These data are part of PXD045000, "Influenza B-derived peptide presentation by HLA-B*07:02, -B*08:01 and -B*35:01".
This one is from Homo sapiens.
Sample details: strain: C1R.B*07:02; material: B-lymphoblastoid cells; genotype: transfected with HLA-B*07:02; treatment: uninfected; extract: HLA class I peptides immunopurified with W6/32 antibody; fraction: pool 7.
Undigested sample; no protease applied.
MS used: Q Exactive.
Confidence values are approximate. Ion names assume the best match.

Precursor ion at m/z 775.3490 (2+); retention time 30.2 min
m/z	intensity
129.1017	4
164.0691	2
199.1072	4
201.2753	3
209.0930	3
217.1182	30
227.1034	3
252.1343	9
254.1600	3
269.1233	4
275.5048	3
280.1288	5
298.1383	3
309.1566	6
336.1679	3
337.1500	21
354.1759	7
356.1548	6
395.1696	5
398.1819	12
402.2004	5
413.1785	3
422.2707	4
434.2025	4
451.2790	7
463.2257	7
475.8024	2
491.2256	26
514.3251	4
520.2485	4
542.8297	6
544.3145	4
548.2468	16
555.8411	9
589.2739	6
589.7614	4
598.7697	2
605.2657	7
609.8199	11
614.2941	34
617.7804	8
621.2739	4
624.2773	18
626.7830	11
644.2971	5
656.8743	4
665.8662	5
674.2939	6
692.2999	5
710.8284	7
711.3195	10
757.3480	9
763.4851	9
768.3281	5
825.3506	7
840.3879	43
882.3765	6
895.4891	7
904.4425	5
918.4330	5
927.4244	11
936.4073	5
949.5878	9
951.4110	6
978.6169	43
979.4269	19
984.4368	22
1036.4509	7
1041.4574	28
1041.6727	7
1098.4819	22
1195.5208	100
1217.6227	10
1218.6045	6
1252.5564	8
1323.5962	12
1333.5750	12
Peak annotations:
217.1182 → y2
354.1759 → y3
614.2941 → y5
840.3879 → y7
927.4244 → y8
984.4368 → y9
1041.4574 → y10
1098.4819 → y11
1195.5208 → y12
1252.5564 → y13
626.7830 → y13 2+
1323.5962 → y14
710.8284 → y15 2+
227.1034 → b2
298.1383 → b3
936.4073 → b11
1333.5750 → b14
336.1679 → y3-H2O
589.2739 → y12-H2O 2+
617.7804 → y13-H2O 2+
209.0930 → b2-H2O
280.1288 → b3-H2O
337.1500 → b4-H2O
434.2025 → b5-H2O
491.2256 → b6-H2O
548.2468 → b7-H2O
605.2657 → b8-H2O
692.2999 → b9-H2O
199.1072 → a2
269.1233 → internal GPGG
356.1548 → internal PGGGS
398.1819 → internal PYH
624.2773 → internal PEPYH
Assignment: EPAGPGGGSPEPYHPT
Certainty: 99%
Chemical formula: C68H96N18O24; Explained intensity: 63%; Backbone bonds with an ion: 12 of 15; Neutral mass: 1548.683 Da